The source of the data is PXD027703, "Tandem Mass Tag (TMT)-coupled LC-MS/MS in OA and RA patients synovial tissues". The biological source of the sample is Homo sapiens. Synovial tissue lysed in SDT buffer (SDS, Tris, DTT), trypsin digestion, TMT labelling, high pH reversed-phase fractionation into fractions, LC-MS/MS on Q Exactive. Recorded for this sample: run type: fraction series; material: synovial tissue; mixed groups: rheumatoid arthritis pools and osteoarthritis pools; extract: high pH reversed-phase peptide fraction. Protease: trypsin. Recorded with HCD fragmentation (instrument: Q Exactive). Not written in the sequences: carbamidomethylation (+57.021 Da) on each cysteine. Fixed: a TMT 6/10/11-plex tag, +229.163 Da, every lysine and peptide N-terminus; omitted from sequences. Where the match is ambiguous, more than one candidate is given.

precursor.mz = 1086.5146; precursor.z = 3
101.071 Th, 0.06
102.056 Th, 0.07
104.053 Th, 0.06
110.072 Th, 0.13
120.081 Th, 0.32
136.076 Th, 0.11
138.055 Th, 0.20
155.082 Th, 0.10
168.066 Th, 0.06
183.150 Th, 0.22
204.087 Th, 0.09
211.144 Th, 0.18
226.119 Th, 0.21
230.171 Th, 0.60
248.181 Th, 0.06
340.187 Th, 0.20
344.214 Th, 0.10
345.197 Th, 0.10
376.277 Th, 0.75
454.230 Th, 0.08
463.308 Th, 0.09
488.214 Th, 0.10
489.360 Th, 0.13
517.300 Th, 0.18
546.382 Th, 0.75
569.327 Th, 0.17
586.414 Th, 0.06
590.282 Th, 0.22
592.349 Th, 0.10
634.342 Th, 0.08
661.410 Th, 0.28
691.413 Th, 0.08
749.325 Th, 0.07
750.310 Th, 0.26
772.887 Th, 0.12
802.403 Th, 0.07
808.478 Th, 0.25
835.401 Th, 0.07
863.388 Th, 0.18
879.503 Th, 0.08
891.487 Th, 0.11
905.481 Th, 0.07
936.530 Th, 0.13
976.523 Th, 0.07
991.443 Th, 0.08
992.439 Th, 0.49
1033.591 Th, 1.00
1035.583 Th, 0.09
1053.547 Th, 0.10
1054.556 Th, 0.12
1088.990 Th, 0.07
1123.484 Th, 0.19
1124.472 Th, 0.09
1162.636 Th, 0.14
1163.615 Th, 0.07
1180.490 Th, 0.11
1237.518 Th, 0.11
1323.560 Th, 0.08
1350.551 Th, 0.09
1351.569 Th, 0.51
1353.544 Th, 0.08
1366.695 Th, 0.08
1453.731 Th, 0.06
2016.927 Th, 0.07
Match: N[Deamidated]MNCIEMGGNPLENSGFEPGAFDGLK
Probability: 50%
Other candidates: NMN[Deamidated]CIEMGGNPLENSGFEPGAFDGLK (confidence 45%)
Same sequence; the site is what is uncertain.
Protein: Biglycan (BGN, P21810); Organism: Homo sapiens; Neutral mass: 3256.522 Da
Ion assignments, assuming the first: {"immonium E": 102.056, "immonium M": 104.053, "immonium F": 120.081, "int(PG)": 155.082, "int(PL-CO)": 183.150, "int(PL)": 211.144, "int(PGA)": 226.119, "intact tag": 230.171, "int(PLE)": 340.187, "b1": 345.197, "y1": 376.277, "int(NPLE)": 454.230, "int(PGAFD)": 488.214, "y2": 489.360, "y8^2": 517.300, "y3": 546.382, "b3": 590.282, "y4": 661.410, "b4": 750.310, "y5": 808.478, "a5": 835.401, "b5": 863.388, "y6": 879.503, "y15^2": 905.481, "y7": 936.530, "b6": 992.439, "y8": 1033.591, "b7": 1123.484, "y9": 1162.636, "b8": 1180.490, "b9": 1237.518, "b10": 1351.569, "y12": 1453.731}